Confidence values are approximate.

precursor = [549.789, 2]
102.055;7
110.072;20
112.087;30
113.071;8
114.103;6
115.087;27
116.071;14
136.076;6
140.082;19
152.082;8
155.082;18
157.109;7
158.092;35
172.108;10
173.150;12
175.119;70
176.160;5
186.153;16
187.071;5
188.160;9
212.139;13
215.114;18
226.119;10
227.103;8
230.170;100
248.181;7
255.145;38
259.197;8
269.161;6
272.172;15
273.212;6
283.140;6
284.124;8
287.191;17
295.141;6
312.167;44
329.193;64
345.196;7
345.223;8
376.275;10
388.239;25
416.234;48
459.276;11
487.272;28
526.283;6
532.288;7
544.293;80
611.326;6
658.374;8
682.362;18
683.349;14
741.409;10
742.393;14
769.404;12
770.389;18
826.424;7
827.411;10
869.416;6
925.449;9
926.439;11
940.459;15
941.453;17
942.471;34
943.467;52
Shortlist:
1) (+229.16)-GEAGPQ(+0.98)GPR, probability 0.95
Formula: C43[13C]4H76N13[15N]O16; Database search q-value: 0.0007
Assigned peaks:
102.055;7 (imm E)
110.072;20 (?)
112.087;30 (imm R-NH3)
113.071;8 (?)
114.103;6 (?)
115.087;27 (?)
116.071;14 (?)
136.076;6 (?)
140.082;19 (?)
152.082;8 (?)
155.082;18 (internal-GP)
157.109;7 (y1-H2O)
158.092;35 (y1-NH3)
172.108;10 (?)
173.150;12 (?)
175.119;70 (y1)
176.160;5 (?)
186.153;16 (?)
187.071;5 (internal-Q(+0.98)G)
188.160;9 (?)
212.139;13 (?)
215.114;18 (?)
226.119;10 (internal-AGP)
227.103;8 (internal-PQ(+0.98))
230.170;100 (whole tag)
248.181;7 (?)
255.145;38 (y2-NH3)
259.197;8 (a1)
269.161;6 (?)
272.172;15 (y2)
273.212;6 (?)
283.140;6 (?)
284.124;8 (internal-GPQ(+0.98))
287.191;17 (b1)
295.141;6 (?)
312.167;44 (y3-NH3)
329.193;64 (y3)
345.196;7 (?)
345.223;8 (?)
376.275;10 (?)
388.239;25 (a2)
416.234;48 (b2)
459.276;11 (a3)
487.272;28 (b3)
526.283;6 (b4-H2O)
532.288;7 (?)
544.293;80 (b4)
611.326;6 (?)
658.374;8 (?)
682.362;18 (?)
683.349;14 (y7)
741.409;10 (?)
742.393;14 (a6)
769.404;12 (?)
770.389;18 (b6)
826.424;7 (?)
827.411;10 (b7)
869.416;6 (?)
925.449;9 (?)
926.439;11 (?)
940.459;15 (?)
941.453;17 (?)
942.471;34 (?)
943.467;52 (?)

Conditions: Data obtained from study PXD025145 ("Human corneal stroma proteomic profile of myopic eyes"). Source organism: Homo sapiens. Protein digestion was performed with trypsin. Data were collected with HCD fragmentation on Q Exactive.